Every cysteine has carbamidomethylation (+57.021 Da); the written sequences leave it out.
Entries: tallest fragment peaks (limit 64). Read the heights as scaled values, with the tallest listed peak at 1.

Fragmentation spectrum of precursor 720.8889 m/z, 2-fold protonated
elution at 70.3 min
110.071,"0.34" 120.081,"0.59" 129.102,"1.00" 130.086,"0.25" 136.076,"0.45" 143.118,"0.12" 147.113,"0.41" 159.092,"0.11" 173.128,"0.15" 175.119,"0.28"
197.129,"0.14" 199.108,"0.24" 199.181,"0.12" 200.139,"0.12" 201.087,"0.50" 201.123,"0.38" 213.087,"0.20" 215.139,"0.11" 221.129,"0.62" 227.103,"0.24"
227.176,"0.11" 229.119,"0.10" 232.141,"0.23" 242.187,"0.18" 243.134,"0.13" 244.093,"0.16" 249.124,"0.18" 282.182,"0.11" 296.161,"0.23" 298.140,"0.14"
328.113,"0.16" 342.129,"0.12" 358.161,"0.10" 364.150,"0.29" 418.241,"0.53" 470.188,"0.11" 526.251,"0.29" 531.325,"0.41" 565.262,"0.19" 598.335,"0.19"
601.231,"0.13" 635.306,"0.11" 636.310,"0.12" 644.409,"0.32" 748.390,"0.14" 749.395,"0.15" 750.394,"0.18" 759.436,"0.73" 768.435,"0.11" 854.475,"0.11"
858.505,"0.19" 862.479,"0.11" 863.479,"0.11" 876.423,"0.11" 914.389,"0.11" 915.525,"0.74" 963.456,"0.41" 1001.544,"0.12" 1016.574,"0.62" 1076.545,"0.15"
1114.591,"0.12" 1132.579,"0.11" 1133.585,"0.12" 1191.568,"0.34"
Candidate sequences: {"(pyro)-QIAETGVDIISVGR": 0.99}
Chemical formula: C62H105N17O22
Calculated mass: 1439.7620 Da
Mass error: +0.9 ppm
Cleavages seen: 10 of 13
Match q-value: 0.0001
Protein: Probable nicotinate-nucleotide pyrophosphorylase [carboxylating] (nadC, A0A857DFC3)
Location: 248-261
Fragment assignments:
110.071,"0.34"[none] 120.081,"0.59"[none] 129.102,"1.00"[none] 130.086,"0.25"[none] 136.076,"0.45"[none] 143.118,"0.12"[none] 147.113,"0.41"[none] 159.092,"0.11"[none] 173.128,"0.15"[none] 175.119,"0.28"[y(1)]
197.129,"0.14"[a(2)] 199.108,"0.24"[none] 199.181,"0.12"[none] 200.139,"0.12"[none] 201.087,"0.50"[none] 201.123,"0.38"[none] 213.087,"0.20"[none] 215.139,"0.11"[none] 221.129,"0.62"[none] 227.103,"0.24"[none]
227.176,"0.11"[none] 229.119,"0.10"[none] 232.141,"0.23"[y(2)] 242.187,"0.18"[none] 243.134,"0.13"[none] 244.093,"0.16"[none] 249.124,"0.18"[none] 282.182,"0.11"[none] 296.161,"0.23"[b(3)] 298.140,"0.14"[none]
328.113,"0.16"[none] 342.129,"0.12"[none] 358.161,"0.10"[none] 364.150,"0.29"[none] 418.241,"0.53"[y(4)] 470.188,"0.11"[none] 526.251,"0.29"[b(5)] 531.325,"0.41"[y(5)] 565.262,"0.19"[b(6)-H2O] 598.335,"0.19"[none]
601.231,"0.13"[none] 635.306,"0.11"[none] 636.310,"0.12"[none] 644.409,"0.32"[y(6)] 748.390,"0.14"[none] 749.395,"0.15"[none] 750.394,"0.18"[none] 759.436,"0.73"[y(7)] 768.435,"0.11"[none] 854.475,"0.11"[none]
858.505,"0.19"[y(8)] 862.479,"0.11"[none] 863.479,"0.11"[none] 876.423,"0.11"[none] 914.389,"0.11"[none] 915.525,"0.74"[y(9)] 963.456,"0.41"[none] 1001.544,"0.12"[none] 1016.574,"0.62"[y(10)] 1076.545,"0.15"[none]
1114.591,"0.12"[none] 1132.579,"0.11"[none] 1133.585,"0.12"[none] 1191.568,"0.34"[none]

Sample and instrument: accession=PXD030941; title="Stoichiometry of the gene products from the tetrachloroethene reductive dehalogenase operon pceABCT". The sample comes from Dehalobacter restrictus. Protein cleavage by trypsin. Fragmentation was carried out by HCD, with Orbitrap Exploris 480 as the instrument.